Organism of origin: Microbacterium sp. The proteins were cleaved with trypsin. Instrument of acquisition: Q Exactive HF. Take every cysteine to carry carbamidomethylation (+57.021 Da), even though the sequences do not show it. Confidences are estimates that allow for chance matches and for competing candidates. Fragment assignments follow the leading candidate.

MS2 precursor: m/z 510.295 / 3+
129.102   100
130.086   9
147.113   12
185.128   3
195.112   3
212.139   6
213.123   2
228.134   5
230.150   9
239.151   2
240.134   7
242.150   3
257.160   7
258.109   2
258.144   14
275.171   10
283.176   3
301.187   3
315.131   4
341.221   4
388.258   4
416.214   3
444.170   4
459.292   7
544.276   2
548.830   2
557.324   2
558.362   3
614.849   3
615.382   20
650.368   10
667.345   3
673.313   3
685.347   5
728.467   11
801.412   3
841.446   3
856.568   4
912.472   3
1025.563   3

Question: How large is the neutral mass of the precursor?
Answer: 1527.863 Da = 3 × (m/z − 1.00728).

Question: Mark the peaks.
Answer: 129.10 = y1-H2O, 130.09 = y1-NH3, 147.11 = y1, 185.13 = internal AI, 212.14 = b2-H2O, 213.12 = b2-NH3, 228.13 = internal GVA, 230.15 = b2, 242.15 = internal IQ, 257.16 = y2-H2O, 258.11 = internal QE, 258.14 = y2-NH3, 275.17 = y2, 283.18 = b3-H2O, 301.19 = b3, 315.13 = internal ADQ, 341.22 = internal LGVA, 388.26 = y3, 416.21 = b4, 444.17 = internal ADQE, 459.29 = y4, 544.28 = b5, 548.83 = y10-NH3++, 558.36 = y5, 614.85 = y11++, 615.38 = y6, 650.37 = y12++, 673.31 = b6, 728.47 = y7, 801.41 = b7, 856.57 = y8

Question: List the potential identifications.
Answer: TKADQEKLGVAIQK (99%)

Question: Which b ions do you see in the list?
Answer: b2, b3, b4, b5, b6 and b7.